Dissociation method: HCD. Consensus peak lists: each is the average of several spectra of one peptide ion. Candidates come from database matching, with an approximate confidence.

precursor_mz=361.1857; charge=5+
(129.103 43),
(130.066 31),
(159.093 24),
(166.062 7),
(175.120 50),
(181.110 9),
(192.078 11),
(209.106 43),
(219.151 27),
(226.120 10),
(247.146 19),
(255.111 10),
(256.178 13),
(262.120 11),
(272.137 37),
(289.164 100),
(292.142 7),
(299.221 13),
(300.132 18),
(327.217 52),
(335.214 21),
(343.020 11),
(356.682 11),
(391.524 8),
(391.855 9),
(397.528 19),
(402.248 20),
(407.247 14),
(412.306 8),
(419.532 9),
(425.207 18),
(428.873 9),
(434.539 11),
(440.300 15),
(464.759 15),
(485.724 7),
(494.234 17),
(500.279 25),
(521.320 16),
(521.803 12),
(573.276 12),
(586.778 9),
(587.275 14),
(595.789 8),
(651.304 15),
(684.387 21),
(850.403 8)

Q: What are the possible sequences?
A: AHTQQFHHWQVLNR
Certainty: 99%
Not ruled out: none close

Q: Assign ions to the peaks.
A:
| m/z | ion |
|---|---|
| 289.164 | y2 |
| 175.120 | y1 |
| 209.106 | b2 |
| 272.137 | y2-NH3 |
| 159.093 | imm. W |
| 402.248 | y3 |
| 494.234 | b8^2+ |
| 651.304 | b10^2+ |
| 587.275 | b9^2+ |
| 434.539 | b10^3+ |
| 181.110 | a2 |
| 391.855 | b9^3+ |
| 850.403 | b7 |
| 485.724 | b8-NH3^2+ |
| 292.142 | b3-H2O |